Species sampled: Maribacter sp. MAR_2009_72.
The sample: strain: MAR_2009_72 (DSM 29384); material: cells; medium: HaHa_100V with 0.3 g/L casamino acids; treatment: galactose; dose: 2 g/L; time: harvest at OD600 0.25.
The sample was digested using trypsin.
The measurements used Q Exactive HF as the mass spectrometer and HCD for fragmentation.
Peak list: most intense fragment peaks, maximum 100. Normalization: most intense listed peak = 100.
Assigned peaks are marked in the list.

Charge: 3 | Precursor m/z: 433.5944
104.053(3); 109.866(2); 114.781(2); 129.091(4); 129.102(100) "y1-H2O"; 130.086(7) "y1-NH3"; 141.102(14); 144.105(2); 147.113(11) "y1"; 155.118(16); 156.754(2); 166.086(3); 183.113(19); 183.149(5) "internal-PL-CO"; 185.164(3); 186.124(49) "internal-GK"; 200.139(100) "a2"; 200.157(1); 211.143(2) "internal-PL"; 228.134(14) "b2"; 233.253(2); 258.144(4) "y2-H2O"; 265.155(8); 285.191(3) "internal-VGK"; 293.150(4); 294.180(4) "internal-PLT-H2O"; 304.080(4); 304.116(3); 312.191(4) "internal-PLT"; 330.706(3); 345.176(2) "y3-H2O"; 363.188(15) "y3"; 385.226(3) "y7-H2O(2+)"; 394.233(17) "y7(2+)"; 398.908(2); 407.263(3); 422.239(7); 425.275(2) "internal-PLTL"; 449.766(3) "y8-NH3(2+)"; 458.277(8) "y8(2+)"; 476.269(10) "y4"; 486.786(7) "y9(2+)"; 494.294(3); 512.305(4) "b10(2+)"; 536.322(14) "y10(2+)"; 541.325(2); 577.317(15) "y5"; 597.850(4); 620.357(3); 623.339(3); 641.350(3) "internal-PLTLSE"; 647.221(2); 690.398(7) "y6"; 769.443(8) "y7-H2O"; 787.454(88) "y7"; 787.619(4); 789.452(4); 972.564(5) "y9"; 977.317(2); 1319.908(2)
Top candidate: NIVGKPLTLSEK
Confidence: almost certain
PTMs: none
Elemental formula: C58H103N15O18
Explained intensity: 79%
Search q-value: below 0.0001
Precursor neutral mass: 1297.761 Da
Order not shown by the fragments: N1-I2